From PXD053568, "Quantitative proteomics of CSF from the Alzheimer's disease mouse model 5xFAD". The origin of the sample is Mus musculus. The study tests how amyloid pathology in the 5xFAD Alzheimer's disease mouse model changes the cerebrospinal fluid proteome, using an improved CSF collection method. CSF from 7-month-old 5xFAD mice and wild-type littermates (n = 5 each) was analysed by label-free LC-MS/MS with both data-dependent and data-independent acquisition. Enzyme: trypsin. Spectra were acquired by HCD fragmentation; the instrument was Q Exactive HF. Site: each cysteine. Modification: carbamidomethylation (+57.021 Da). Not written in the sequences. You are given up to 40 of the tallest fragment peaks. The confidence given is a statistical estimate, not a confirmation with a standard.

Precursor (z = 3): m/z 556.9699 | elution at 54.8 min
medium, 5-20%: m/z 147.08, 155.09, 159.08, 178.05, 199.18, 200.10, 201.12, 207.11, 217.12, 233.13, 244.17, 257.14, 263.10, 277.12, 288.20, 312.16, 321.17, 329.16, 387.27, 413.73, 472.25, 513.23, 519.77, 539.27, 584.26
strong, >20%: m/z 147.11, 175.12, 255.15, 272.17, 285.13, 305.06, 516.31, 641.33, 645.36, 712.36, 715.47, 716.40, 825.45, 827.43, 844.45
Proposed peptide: KPGETQALQAEEVLR 0.99
Mods: none
Formula: C71H121N21O25
Explained intensity: 58%
From protein: Receptor-type tyrosine-protein phosphatase R (Ptprr, Q62132)
Position in protein: 172-186
Peak annotations: 175.12 is y1 | 200.10 is int. QA | 257.14 is b5²⁺ | 288.20 is y2 | 312.16 is b6-H2O²⁺ | 321.17 is b6²⁺ | 387.27 is y3 | 413.73 is y7-H2O²⁺ | 513.23 is int. PGETQ | 516.31 is y4 | 584.26 is int. PGETQA | 641.33 is b6 | 645.36 is y5 | 712.36 is b7 | 716.40 is y6 | 825.45 is b8 | 827.43 is y7-NH3 | 844.45 is y7